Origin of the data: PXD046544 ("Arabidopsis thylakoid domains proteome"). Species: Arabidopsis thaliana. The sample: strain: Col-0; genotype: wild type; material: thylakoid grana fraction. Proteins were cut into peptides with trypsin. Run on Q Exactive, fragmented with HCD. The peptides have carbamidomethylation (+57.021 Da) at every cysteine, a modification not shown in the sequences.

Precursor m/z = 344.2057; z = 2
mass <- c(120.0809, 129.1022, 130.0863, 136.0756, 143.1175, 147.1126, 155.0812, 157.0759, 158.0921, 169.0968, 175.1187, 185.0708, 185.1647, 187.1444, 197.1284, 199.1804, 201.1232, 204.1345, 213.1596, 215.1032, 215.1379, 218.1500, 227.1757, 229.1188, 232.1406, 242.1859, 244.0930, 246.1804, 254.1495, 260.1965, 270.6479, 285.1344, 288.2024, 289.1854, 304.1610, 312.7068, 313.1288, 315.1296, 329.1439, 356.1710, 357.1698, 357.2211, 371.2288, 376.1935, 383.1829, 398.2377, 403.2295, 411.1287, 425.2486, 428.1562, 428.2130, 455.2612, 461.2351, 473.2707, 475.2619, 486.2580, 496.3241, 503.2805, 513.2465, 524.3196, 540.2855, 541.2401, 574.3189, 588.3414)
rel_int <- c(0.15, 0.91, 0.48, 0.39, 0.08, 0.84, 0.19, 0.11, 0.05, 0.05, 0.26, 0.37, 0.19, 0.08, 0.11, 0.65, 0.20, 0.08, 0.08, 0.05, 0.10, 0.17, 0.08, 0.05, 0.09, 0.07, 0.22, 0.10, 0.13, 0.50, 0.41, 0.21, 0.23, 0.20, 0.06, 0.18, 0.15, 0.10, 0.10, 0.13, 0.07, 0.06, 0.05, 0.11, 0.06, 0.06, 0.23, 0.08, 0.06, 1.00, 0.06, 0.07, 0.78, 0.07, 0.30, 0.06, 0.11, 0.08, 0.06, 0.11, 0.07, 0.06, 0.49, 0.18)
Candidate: ITGP[Oxidation]VGK (30%); else LTGP[Oxidation]VGK (30%)
I/L variants: identical fragment masses.
Labelled peaks (best match): 147.1126 = y1 | 204.1345 = y2 | 473.2707 = y5 | 574.3189 = y6 | 215.1379 = b2 | 129.1022 = y1-H2O | 130.0863 = y1-NH3 | 398.2377 = y4-H2O | 197.1284 = b2-H2O | 254.1495 = b3-H2O | 187.1444 = a2